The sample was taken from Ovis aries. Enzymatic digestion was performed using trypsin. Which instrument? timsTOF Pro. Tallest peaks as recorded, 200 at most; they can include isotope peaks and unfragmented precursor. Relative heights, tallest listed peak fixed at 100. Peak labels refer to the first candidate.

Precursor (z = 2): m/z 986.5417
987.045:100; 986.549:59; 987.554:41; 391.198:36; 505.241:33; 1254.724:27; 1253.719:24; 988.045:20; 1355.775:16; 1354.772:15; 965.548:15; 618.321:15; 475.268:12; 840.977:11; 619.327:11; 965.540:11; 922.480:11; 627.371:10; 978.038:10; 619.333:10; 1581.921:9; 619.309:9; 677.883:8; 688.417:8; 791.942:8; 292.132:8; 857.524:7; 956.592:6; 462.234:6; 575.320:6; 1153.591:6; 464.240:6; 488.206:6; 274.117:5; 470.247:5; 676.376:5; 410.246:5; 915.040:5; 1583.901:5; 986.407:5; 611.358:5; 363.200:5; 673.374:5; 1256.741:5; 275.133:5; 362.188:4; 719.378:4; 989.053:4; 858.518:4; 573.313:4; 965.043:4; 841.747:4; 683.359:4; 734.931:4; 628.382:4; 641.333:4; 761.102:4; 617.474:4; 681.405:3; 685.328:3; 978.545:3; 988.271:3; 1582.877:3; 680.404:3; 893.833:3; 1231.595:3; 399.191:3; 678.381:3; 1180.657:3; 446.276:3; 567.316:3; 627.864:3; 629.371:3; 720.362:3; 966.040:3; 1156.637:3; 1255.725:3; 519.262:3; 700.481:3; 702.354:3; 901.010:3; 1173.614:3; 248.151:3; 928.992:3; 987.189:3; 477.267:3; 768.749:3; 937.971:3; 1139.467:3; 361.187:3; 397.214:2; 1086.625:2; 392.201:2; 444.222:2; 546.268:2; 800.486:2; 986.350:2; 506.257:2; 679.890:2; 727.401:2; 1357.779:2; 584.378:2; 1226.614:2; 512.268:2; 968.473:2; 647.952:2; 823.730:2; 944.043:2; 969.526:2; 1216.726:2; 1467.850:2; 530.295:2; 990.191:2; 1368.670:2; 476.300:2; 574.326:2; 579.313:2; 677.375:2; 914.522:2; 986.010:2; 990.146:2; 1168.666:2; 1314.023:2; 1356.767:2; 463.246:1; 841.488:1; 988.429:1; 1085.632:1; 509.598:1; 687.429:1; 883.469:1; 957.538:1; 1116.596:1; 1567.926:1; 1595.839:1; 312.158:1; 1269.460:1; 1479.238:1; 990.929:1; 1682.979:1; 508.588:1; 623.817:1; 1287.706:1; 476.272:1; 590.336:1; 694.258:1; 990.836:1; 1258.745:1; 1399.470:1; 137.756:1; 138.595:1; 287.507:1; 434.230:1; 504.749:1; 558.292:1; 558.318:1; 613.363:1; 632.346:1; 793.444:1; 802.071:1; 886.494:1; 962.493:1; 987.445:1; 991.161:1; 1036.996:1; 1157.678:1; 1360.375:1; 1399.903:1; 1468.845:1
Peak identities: 475.268 is y4; 574.326 is y5; 687.429 is y6; 800.486 is y7; 857.524 is y8; 956.592 is y9; 1085.632 is y10; 1253.719 is y12; 627.371 is y12++; 1354.772 is y13; 677.883 is y13++; 1467.850 is y14; 1581.921 is y15; 840.977 is y16++; 914.522 is y17++; 292.132 is b2; 391.198 is b3; 505.241 is b4; 618.321 is b5; 719.378 is b6; 1682.979 is b16; 274.117 is b2-H2O; 488.206 is b4-NH3; 702.354 is b6-NH3; 363.200 is a3; 978.038 is precursor-NH3++; 986.549 is precursor++; 361.187 is internal FVN; 399.191 is internal TPAE; 567.316 is internal PAEVGI; 392.201 is b3 isotope; 476.272 is y4 isotope; 619.327 is b5 isotope; 678.381 is y13++ isotope; 978.545 is precursor-NH3++ isotope; 987.045 is precursor++ isotope; 987.554 is precursor++ 2nd isotope; 1254.724 is y12 isotope; 1255.725 is y12 2nd isotope; 1355.775 is y13 isotope; 1356.767 is y13 2nd isotope; 1357.779 is y13 3rd isotope; 1468.845 is y14 isotope
Top hit: [Carbamyl]-TFVNITPAEVGILVGKDR, highly likely, 90%
Calculated monoisotopic mass: 1971.0789 Da
Matched intensity: 58%
Bonds covered: 14 of 17
Protein match: Uncharacterized protein (PFN1, A0AC11CUQ5)
Position in protein: 77-94
Residues whose order the peaks leave open: P7-A8, G15-K16, D17-R18